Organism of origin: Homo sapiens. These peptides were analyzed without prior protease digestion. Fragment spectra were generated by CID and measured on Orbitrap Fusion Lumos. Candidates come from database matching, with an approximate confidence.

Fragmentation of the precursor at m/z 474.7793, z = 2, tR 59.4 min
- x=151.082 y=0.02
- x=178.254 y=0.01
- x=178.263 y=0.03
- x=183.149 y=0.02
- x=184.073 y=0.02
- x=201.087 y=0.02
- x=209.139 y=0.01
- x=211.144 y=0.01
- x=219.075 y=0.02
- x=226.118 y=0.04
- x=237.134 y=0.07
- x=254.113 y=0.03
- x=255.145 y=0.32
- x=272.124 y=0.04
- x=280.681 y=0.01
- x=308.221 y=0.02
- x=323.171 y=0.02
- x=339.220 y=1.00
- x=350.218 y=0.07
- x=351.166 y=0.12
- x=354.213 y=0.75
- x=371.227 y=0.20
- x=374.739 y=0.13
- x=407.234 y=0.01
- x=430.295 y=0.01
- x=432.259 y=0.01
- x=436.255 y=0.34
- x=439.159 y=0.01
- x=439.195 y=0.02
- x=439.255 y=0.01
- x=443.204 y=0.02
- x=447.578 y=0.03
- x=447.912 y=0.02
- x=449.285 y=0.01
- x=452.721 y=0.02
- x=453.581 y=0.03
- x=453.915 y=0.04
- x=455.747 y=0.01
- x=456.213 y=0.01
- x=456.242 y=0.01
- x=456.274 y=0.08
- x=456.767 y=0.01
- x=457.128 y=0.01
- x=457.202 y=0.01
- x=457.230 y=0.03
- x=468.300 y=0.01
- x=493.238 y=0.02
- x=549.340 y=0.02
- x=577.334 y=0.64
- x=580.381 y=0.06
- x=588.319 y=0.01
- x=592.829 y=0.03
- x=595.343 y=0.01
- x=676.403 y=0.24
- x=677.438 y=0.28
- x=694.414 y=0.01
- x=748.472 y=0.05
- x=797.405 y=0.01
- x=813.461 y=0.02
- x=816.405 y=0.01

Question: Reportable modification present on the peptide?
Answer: No reportable modification.

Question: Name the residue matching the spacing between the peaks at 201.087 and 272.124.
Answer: A residue mass of 71.037, that of alanine (A), matches the observed gap of 71.037.

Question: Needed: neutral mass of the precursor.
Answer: Using (m/z − 1.00728) × 2, the mass is 947.544 Da.

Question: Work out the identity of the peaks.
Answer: 255.15 y2, 354.21 y3, 580.38 y5, 677.44 y6, 339.22 y6++, 748.47 y7, 374.74 y7++, 201.09 b2, 272.12 b3, 595.34 b6, 694.41 b7, 237.13 y2-H2O, 449.29 y4-H2O, 254.11 b3-H2O, 351.17 b4-H2O, 577.33 b6-H2O, 676.40 b7-H2O, 813.46 b8-H2O, 407.23 b8-H2O++, 183.15 internal-PL-CO, 211.14 internal-PL, 350.22 internal-LVH

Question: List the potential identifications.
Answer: EAAPLLVHV
Confidence in the match: very high, 99%